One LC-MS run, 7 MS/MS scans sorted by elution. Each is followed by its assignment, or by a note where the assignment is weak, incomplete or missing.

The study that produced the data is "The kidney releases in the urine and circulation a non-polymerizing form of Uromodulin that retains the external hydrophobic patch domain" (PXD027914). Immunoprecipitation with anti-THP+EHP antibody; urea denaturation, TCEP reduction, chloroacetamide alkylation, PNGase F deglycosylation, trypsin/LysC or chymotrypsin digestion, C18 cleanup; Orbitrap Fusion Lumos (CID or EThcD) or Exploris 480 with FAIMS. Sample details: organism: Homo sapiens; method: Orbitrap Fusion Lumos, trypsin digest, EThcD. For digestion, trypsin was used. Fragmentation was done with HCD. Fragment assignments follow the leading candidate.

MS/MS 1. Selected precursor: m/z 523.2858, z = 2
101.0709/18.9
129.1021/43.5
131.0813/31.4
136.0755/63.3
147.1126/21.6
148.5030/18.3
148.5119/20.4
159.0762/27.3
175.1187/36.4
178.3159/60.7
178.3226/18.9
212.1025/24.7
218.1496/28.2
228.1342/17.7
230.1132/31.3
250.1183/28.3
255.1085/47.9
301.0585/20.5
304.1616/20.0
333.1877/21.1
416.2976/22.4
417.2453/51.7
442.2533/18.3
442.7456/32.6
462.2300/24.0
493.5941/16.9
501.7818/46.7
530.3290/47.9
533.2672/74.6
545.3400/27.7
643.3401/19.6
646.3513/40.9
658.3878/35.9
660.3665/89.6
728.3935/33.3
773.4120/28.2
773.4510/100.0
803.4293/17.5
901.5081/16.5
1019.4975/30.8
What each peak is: {"147.1126": "y1", "416.2976": "y3", "545.3400": "y4", "660.3665": "y5", "773.4510": "y6", "901.5081": "y7", "129.1021": "y1-H2O", "643.3401": "y5-NH3", "442.2533": "y7-H2O^2", "442.7456": "y7-NH3^2", "255.1085": "b2-H2O", "101.0709": "imm(Q)"}
Candidates, best first:
1. (carb)-TQLDEIRK (confidence 90%)

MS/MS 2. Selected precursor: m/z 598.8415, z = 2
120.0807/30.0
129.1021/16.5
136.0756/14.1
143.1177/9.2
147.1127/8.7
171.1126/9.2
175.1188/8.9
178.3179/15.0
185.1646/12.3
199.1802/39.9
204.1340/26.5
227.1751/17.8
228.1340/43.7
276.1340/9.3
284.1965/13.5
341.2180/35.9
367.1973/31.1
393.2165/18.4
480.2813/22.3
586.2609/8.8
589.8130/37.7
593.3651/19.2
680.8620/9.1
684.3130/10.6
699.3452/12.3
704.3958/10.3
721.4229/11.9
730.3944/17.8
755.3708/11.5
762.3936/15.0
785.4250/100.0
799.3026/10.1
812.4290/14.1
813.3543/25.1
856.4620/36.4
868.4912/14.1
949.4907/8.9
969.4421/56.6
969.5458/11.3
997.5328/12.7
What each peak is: {"175.1188": "y1", "785.4250": "y7", "393.2165": "y7^2", "856.4620": "y8", "969.5458": "y9", "228.1340": "b2", "341.2180": "b3"}
Candidates, best first:
1. (carb)-AILAPQQGVTR (confidence 35%)

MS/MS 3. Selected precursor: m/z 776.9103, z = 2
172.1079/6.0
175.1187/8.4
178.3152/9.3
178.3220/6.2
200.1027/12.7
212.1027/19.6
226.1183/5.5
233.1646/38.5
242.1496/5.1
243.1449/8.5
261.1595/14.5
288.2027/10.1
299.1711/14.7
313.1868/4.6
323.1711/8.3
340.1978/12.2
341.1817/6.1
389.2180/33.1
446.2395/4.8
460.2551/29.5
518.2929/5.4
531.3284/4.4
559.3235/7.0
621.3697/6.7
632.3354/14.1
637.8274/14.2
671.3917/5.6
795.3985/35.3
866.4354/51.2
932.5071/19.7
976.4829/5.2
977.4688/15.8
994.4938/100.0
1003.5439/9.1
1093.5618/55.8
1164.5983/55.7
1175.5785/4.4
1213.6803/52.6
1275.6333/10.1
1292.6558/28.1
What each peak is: {"175.1187": "y1", "288.2027": "y2", "518.2929": "y4", "632.3354": "y5", "795.3985": "y6", "866.4354": "y7", "994.4938": "y8", "1093.5618": "y9", "1164.5983": "y10", "1292.6558": "y11", "261.1595": "b2", "389.2180": "b3", "460.2551": "b4", "559.3235": "b5", "976.4829": "y8-H2O", "977.4688": "y8-NH3", "1275.6333": "y11-NH3", "637.8274": "y11-H2O^2", "233.1646": "a2", "531.3284": "a5", "172.1079": "internal QA-CO", "200.1027": "internal QA", "242.1496": "internal IQ", "299.1711": "internal QAV", "313.1868": "internal IQA"}
Candidates, best first:
1. FIQAVQAYNTEIR (confidence 99%)

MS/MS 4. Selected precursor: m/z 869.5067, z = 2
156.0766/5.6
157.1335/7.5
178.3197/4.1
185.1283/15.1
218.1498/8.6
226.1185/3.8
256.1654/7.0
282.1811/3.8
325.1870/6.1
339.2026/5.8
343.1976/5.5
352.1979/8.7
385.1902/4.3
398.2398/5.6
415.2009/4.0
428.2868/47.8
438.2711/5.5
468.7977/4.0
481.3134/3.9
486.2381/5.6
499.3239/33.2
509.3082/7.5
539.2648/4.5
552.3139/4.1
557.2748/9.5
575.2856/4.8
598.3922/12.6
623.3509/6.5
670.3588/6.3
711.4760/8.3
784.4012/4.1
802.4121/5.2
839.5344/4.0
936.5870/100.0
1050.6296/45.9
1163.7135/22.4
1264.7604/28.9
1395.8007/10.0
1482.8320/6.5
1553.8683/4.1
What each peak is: {"218.1498": "y2", "428.2868": "y4", "499.3239": "y5", "598.3922": "y6", "711.4760": "y7", "839.5344": "y8", "936.5870": "y9", "468.7977": "y9^2", "1050.6296": "y10", "1163.7135": "y11", "1264.7604": "y12", "1395.8007": "y13", "1482.8320": "y14", "1553.8683": "y15", "185.1283": "b2", "256.1654": "b3", "343.1976": "b4", "575.2856": "b6", "802.4121": "b8", "325.1870": "b4-H2O", "557.2748": "b6-H2O", "670.3588": "b7-H2O", "784.4012": "b8-H2O", "157.1335": "a2", "226.1185": "internal PQ", "282.1811": "internal API", "339.2026": "internal PQL", "438.2711": "internal PQLV", "509.3082": "internal PQLVA"}
Candidates, best first:
1. LAASMTLNPQLVAPIAK (confidence 90%)

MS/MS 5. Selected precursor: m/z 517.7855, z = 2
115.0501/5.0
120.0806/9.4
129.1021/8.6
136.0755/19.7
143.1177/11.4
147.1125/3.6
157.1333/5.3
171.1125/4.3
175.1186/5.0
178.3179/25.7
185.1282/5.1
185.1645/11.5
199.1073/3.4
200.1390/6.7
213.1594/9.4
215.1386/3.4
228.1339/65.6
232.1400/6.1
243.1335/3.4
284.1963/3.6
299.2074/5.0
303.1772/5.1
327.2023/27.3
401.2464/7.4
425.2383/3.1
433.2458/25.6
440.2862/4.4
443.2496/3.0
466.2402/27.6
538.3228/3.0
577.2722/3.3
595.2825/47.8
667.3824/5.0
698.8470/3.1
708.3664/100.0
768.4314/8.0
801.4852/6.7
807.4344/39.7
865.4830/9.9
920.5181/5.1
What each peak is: {"175.1186": "y1", "232.1400": "y2", "303.1772": "y3", "466.2402": "y4", "595.2825": "y5", "708.3664": "y6", "807.4344": "y7", "920.5181": "y8", "115.0501": "b1", "228.1339": "b2", "327.2023": "b3", "440.2862": "b4", "577.2722": "y5-H2O", "200.1390": "a2", "299.2074": "a3", "185.1645": "internal LV-CO", "213.1594": "internal LV", "215.1386": "internal LE-CO", "243.1335": "internal LE", "136.0755": "imm(Y)"}
Candidates, best first:
1. (carb)-ALVLEYAGR (confidence 85%)

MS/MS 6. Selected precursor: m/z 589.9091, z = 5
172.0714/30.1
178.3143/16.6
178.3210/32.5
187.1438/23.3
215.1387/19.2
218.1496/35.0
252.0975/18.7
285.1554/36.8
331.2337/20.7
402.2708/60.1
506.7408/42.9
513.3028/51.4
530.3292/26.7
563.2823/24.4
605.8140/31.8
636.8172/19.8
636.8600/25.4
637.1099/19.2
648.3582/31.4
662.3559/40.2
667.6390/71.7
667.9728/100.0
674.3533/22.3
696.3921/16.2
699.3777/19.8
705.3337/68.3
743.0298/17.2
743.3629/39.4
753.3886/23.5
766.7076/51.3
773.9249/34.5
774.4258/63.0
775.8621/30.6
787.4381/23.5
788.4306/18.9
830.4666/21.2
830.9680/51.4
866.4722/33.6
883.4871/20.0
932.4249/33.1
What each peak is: {"218.1496": "y2", "331.2337": "y3", "402.2708": "y4", "530.3292": "y5", "513.3028": "y5-NH3", "636.8600": "y12-NH3^2", "506.7408": "b9-H2O^2", "563.2823": "b10-H2O^2", "636.8172": "b11-H2O^2", "775.8621": "b13-H2O^2", "932.4249": "b16-H2O^2"}
Candidates, best first:
1. EGNVHGLWHIFYDSPEHLIAVQALAK as its M+1 isotope (confidence 60%)

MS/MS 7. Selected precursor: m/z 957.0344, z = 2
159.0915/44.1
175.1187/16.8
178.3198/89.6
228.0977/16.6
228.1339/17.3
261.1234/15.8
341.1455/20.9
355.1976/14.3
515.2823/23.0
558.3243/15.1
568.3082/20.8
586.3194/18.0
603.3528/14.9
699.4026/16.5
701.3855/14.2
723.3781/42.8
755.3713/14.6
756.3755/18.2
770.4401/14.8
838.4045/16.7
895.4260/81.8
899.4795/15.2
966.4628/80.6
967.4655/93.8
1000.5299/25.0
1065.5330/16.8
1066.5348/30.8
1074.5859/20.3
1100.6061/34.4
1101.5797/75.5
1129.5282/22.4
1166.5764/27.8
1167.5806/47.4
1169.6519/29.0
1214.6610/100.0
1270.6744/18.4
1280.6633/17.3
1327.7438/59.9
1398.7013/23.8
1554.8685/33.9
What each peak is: {"515.2823": "y5", "770.4401": "y8", "899.4795": "y9", "1000.5299": "y10", "1101.5797": "y11", "1327.7438": "y13", "1554.8685": "y16", "586.3194": "b7", "699.4026": "b8", "1214.6610": "b13", "228.0977": "b3-H2O", "568.3082": "b7-H2O", "558.3243": "a7", "228.1339": "internal IGG"}
Candidates, best first:
1. ASSIGGLILTTEAAIAEAPK (confidence 90%)